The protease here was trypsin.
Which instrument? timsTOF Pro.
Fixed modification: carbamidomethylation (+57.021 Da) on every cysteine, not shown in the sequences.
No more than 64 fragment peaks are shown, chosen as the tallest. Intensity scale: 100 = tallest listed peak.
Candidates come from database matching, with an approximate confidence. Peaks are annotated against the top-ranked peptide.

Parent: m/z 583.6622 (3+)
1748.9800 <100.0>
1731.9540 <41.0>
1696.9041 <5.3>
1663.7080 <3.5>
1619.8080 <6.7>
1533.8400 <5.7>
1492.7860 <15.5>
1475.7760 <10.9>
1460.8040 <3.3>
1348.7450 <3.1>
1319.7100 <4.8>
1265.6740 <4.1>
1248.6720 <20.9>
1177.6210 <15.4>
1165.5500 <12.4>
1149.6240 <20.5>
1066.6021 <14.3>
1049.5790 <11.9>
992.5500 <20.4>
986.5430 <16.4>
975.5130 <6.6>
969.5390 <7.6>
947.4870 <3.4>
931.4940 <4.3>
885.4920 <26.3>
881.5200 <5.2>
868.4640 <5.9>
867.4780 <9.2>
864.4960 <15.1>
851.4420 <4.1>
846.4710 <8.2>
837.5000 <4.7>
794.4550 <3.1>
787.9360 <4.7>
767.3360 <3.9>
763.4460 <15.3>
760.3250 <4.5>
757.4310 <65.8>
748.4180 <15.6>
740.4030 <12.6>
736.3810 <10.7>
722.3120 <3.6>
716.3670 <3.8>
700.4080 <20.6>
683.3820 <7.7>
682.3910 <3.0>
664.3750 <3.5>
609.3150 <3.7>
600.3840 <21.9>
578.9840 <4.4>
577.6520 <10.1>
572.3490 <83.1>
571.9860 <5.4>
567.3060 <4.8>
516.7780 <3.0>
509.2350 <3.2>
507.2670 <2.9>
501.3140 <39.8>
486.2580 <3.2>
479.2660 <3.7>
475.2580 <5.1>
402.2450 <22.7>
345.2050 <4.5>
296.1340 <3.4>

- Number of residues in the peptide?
  Its length is 15 residues.

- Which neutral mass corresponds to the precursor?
  A neutral mass of 1747.965 Da follows from (m/z − 1.00728) × 3.

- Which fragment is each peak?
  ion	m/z
y(3)	402.2450
b(4)	501.3140
b(9)-NH3^2+	516.7780
y(5)	572.3490
precursor-H2O^3+	577.6520
b(5)	600.3840
y(6)-NH3	683.3820
y(6)	700.4080
y(7)-NH3	740.4030
y(7)	757.4310
b(6)	763.4460
b(14)^2+	787.9360
b(7)	864.4960
y(8)-NH3	868.4640
y(8)	885.4920
b(8)-NH3	975.5130
y(9)	986.5430
b(8)	992.5500
b(9)	1049.5790
b(10)	1177.6210
b(11)	1248.6720
b(13)	1460.8040
y(13)-NH3	1475.7760
y(13)	1492.7860
precursor	1748.9800

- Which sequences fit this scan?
    KKPFVYTQGQAVLNR - secure